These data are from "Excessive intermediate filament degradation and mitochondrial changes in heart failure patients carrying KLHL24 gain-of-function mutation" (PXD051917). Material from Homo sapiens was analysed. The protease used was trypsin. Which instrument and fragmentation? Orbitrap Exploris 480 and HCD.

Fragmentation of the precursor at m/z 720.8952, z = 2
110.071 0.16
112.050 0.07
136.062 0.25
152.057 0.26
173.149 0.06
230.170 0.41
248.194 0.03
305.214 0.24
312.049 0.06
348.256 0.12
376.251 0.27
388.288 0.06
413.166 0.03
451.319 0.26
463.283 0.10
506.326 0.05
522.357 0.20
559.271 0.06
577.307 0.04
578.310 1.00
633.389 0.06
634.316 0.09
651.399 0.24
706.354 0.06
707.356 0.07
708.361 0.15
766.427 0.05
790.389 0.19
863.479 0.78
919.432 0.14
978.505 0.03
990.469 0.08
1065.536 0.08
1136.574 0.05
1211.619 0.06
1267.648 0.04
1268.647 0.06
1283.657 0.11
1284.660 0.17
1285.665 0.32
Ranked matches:
- (+304.21)-ASDPDEAK(+304.21), 0.99
Modified residues: a TMTpro tag on the N-terminus and a TMTpro tag on K8 | Chemical formula: C49[13C]14H103N11[15N]4O22 | Calculated monoisotopic mass: 1439.7753 Da | Precursor error: +0.4 ppm | Matched intensity: 59% | Cleavages seen: 7 of 7 | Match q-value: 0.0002 | Protein: Protein flightless-1 homolog (FLII, Q13045) | Position in protein: 1108-1115 | Organism: Homo sapiens | Order not fixed by the main ion series: none
What each peak is: b3 (578.310), y5 (863.479), b1 (376.251), y1 (451.319), y3 (651.399), intact tag (305.214), y2 (522.357), b5 (790.389), b6 (919.432), a1 (348.256), b2 (463.283), b7 (990.469), y7 (1065.536), y3-H2O (633.389), y4 (766.427), int. PDEA (413.166), y6 (978.505)